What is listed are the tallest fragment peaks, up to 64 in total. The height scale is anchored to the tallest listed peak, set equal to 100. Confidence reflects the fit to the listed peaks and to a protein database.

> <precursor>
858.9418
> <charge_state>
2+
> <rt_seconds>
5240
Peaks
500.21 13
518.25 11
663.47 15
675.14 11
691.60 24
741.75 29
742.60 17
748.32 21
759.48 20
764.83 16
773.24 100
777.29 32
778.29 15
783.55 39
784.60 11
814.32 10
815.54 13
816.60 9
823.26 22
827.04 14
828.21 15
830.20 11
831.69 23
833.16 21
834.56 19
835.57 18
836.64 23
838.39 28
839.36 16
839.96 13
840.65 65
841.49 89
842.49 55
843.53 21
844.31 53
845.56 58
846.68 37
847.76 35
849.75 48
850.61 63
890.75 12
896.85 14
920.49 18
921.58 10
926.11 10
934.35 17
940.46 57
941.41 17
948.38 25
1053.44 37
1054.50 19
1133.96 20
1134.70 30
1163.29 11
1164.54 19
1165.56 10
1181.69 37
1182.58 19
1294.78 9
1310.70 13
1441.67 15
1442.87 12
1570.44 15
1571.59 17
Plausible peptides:
1. SFTSIQIYNHLMEK(+6) (prob. 99%)
Monoisotopic mass: 1715.8648 Da | Intensity explained: 25% | Backbone bonds with an ion: 8 of 13 | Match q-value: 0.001 | From protein: Probable ATP-dependent kinase TDA10 (TDA10, P42938) | Position in protein: 45-58 | Protein's organism: Saccharomyces cerevisiae | Precursor neutral mass: 1715.869 Da | Order not shown by the fragments: Y8-N9, H10-K14
Ion assignments: 518.25 -> b5-H2O, 663.47 -> y5, 691.60 -> y11^2+, 741.75 -> y12^2+, 759.48 -> b7-H2O or y6-H2O, 777.29 -> y6 or b7, 815.54 -> y13^2+, 849.75 -> prec-H2O^2+, 940.46 -> y7, 941.41 -> y7 iso1, 1053.44 -> y8, 1164.54 -> y9-NH3, 1165.56 -> y9-NH3 iso1, 1181.69 -> y9, 1182.58 -> y9 iso1, 1294.78 -> y10

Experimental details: The analysed material came from Saccharomyces cerevisiae. Sample details: run type: fraction series; material: mother cells; time: one synchronized cell cycle from virgin G1 cells; fraction: 15. Protease used: trypsin. Measured on LTQ Orbitrap. Expect fragment mass errors of up to 0.5 m/z.